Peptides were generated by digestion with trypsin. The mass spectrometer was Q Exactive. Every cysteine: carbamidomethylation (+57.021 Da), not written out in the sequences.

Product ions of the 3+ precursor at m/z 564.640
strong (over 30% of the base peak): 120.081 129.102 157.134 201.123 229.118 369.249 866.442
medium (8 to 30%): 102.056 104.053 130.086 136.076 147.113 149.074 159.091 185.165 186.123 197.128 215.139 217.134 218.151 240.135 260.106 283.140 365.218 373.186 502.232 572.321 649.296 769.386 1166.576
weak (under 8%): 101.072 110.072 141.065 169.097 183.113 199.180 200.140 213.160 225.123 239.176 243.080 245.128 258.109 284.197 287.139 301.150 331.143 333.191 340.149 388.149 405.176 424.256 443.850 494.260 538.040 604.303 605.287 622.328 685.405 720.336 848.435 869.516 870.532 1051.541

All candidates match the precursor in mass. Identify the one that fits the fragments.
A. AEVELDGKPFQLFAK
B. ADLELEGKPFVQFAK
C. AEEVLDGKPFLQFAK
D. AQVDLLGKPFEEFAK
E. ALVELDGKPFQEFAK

It is E, ALVELDGKPFQEFAK. b and y ions matched in the spectrum: 4 for A, 4 for B, 4 for C, 5 for D and 10 for E.

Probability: 0.99
Fragment assignments:
- 101.072: imm Q
- 102.056: imm E
- 120.081: imm F
- 129.102: y(1)-H2O
- 130.086: y(1)-NH3
- 147.113: y(1)
- 157.134: a(2)
- 183.113: y(3)++
- 185.165: int(LV-CO)
- 186.123: int(GK)
- 200.140: y(2)-H2O
- 201.123: y(2)-NH3
- 213.160: int(LV)
- 217.134: int(PF-CO)
- 218.151: y(2)
- 229.118: int(VE)
- 245.128: int(PF)
- 258.109: int(QE)
- 284.197: b(3)
- 301.150: int(DGK)
- 365.218: y(3)
- 373.186: int(PFQ)
- 405.176: int(FQE)
- 494.260: y(4)
- 502.232: int(PFQE)
- 604.303: y(5)-H2O
- 605.287: y(5)-NH3
- 622.328: y(5)
- 649.296: int(PFQEF)
- 720.336: int(PFQEFA)
- 769.386: y(6)
- 848.435: y(7)-H2O
- 866.442: y(7)
- 1166.576: y(10)